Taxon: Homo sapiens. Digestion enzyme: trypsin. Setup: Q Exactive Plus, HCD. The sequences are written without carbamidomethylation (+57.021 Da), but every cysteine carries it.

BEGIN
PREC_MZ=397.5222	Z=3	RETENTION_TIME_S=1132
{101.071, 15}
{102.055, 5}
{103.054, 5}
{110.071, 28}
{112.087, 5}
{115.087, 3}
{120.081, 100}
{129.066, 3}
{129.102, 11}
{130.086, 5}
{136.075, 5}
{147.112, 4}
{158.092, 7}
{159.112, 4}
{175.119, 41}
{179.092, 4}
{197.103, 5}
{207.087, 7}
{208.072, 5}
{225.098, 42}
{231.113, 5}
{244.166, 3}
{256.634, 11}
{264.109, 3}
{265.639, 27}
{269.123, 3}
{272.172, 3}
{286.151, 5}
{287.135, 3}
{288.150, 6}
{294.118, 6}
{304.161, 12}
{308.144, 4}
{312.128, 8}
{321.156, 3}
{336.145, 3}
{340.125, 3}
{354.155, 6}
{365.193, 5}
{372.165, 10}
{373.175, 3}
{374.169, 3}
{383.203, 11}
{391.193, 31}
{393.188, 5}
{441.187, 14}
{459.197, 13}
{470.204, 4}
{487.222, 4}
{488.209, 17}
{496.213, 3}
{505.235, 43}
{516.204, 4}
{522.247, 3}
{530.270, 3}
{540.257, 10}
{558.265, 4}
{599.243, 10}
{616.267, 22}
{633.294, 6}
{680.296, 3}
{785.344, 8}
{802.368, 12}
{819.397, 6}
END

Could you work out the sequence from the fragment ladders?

The precursor m/z of 397.5222 at charge 3+ translates to a neutral mass of 1189.545 Da.

The y series goes from the C-terminus, and its starting value is water plus a proton (19.018):
y1 175.119: +156.101 = R
y2 304.161: +129.042 = E
y3 391.193: +87.032 = S
y4 505.235: +114.042 = N
y5 633.294: +128.059 = Q
y7 819.397: +186.103 = perhaps S + V (order unknown)
What remains between the final y ion and the whole peptide (MH+)? 371.16 = a stretch of undetermined residues

With a proton (1.007) as the starting point, the b ladder from the N-terminus reads:
b? 372.165: +371.158 = a stretch of undetermined residues
b? 459.197: +87.032 = S
b? 558.265: +99.068 = V

Reading, N- to C-terminus: <gap 371.158>SVQNSER (unresolved stretches are given as masses).

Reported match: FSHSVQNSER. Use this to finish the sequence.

371.158 Da is FSH, whose residues add up to 371.159.
Peptide mass: 1189.548 Da (calculated).

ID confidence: 99%
Interpreted peaks: 175.119 [y1 +R] | 304.161 [y2 +E] | 391.193 [y3 +S] | 505.235 [y4 +N] | 633.294 [y5 +Q] | 819.397 [y7 +SV] | 522.247 [y9^2+ +SH] | 372.165 [b3 +FSH] | 459.197 [b4 +S] | 558.265 [b5 +V] | 158.092 [y1-NH3] | 286.151 [y2-H2O] | 287.135 [y2-NH3] | 374.169 [y3-NH3] | 487.222 [y4-H2O] | 488.209 [y4-NH3] | 616.267 [y5-NH3] | 308.144 [y5-H2O^2+] | 802.368 [y7-NH3] | 354.155 [b3-H2O] | 441.187 [b4-H2O] | 540.257 [b5-H2O] | 530.270 [a5] | 197.103 [int(SH-CO)] | 207.087 [int(SH-H2O)] | 225.098 [int(SH)] | 294.118 [int(SHS-H2O)] | 312.128 [int(SHS)] | 101.071 [imm. Q] | 102.055 [imm. E] | 110.071 [imm. H] | 112.087 [imm. R-NH3] | 120.081 [imm. F]